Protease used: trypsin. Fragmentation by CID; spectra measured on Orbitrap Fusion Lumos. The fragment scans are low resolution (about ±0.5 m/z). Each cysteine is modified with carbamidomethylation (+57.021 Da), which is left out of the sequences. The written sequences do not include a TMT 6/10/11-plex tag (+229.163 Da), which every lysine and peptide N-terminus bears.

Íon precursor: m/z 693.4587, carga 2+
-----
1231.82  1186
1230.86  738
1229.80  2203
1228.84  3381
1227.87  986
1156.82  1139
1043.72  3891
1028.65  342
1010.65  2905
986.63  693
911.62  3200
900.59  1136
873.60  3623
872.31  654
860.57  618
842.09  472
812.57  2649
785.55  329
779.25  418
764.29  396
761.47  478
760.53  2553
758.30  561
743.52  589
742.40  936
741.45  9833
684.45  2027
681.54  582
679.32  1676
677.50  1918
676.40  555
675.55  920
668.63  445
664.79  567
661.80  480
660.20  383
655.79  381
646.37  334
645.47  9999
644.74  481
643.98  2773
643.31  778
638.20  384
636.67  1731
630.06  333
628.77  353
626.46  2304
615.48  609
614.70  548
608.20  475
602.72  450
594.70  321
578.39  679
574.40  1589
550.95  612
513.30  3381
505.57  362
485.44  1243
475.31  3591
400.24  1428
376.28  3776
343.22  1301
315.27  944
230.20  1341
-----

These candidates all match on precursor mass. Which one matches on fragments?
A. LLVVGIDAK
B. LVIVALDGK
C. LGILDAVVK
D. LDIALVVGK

Candidate C. b and y ions matched to peaks: 5 for A, 5 for B, 16 for C and 4 for D.

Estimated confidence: 0.99
Assignments: 315.27 -> a1, 343.22 -> b1, 376.28 -> y1, 400.24 -> b2, 475.31 -> y2, 485.44 -> a3, 513.30 -> b3, 574.40 -> y3, 626.46 -> b4, 645.47 -> y4, 646.37 -> y4 M+1, 684.45 -> precursor-H2O^2+, 741.45 -> b5, 742.40 -> b5 M+1, 760.53 -> y5, 761.47 -> y5 M+1, 812.57 -> b6, 873.60 -> y6, 911.62 -> b7, 986.63 -> y7, 1010.65 -> b8, 1043.72 -> y8